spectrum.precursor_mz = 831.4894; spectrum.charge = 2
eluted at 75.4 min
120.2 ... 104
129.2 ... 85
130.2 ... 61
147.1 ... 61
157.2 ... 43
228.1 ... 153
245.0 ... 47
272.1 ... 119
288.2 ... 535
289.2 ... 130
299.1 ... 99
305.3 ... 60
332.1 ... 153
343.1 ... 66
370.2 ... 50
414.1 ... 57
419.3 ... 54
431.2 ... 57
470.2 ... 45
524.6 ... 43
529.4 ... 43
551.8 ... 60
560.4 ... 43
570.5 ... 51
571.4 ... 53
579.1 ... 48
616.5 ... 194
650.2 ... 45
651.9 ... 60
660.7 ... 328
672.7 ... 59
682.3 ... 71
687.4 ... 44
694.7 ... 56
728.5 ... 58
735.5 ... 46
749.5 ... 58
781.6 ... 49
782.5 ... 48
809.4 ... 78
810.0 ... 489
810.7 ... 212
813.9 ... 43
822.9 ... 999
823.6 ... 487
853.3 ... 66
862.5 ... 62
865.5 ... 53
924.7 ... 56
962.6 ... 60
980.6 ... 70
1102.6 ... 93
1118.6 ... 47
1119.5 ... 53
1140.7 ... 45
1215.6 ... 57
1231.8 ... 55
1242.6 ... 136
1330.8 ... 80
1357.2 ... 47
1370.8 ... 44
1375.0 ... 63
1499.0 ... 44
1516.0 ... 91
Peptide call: [Carbamyl]-GLEAPARPVIAIVGGAK (fair)
Annotated peaks: 129.2: y1-H2O+ | 147.1: y1+ | 332.1: y4+ | 343.1: b3+ | 431.2: y5+ | 616.5: b12++ | 660.7: y14++ | 728.5: y8+ | 781.6: y16++ | 924.7: y10+ | 1118.6: b11+ | 1330.8: b13+ | 1370.8: b14-NH3+ | 1499.0: b16-NH3+ | 1516.0: b16+

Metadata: Source organism: Methylorubrum extorquens PA1. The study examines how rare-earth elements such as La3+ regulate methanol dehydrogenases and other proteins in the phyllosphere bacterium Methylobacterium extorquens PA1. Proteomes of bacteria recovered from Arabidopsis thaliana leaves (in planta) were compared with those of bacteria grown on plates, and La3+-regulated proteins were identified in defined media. Experimental condition: strain: PA1; material: bacterial cells. The protease here was trypsin. MS2 spectra: HCD, acquired on Orbitrap Fusion. Expect fragment mass errors of up to 0.5 m/z.